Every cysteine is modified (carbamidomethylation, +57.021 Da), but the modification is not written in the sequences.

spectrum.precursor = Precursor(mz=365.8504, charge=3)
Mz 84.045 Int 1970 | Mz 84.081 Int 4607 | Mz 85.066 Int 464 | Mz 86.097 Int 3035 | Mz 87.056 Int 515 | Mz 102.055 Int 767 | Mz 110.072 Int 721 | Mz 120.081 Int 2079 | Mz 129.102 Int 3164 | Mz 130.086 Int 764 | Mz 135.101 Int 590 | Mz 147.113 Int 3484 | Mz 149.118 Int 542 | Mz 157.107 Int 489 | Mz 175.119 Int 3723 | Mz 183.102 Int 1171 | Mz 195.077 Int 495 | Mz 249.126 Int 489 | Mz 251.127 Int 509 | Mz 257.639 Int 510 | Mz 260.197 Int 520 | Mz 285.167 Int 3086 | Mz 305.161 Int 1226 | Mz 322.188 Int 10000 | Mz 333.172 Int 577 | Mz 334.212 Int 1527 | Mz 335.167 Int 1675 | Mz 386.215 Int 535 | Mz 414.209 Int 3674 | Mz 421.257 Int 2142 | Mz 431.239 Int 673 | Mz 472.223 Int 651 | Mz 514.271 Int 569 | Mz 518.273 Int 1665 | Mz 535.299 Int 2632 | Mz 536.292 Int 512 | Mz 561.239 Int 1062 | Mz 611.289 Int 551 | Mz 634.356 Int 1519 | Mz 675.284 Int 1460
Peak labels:
- y1 +R, 175.119
- y2 +F, 322.188
- y3 +V, 421.257
- y4 +N, 535.299
- b2 +RQ, 285.167
- b3 +E, 414.209
- b4 +M[Oxidation], 561.239
- b5 +N, 675.284
- y1-H2O, 157.107
- y2-NH3, 305.161
- y4-NH3, 518.273
- b5-CH4SO, 611.289
- a3, 386.215
- imm E-H2O, 84.045
- imm N, 87.056
- imm E, 102.055
- imm F, 120.081
Best candidate: RQEM[Oxidation]NVFR (confidence 0.99)
Mods: oxidation on M4
Theoretical neutral mass: 1094.5291 Da
Share of listed intensity explained: 57%
Bonds covered: 6 of 7
Residues the ladder does not order: R1-Q2

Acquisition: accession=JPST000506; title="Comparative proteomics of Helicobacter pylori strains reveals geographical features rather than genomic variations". Conditions of this sample: organism: Helicobacter pylori. Proteins were subjected to digestion with trypsin.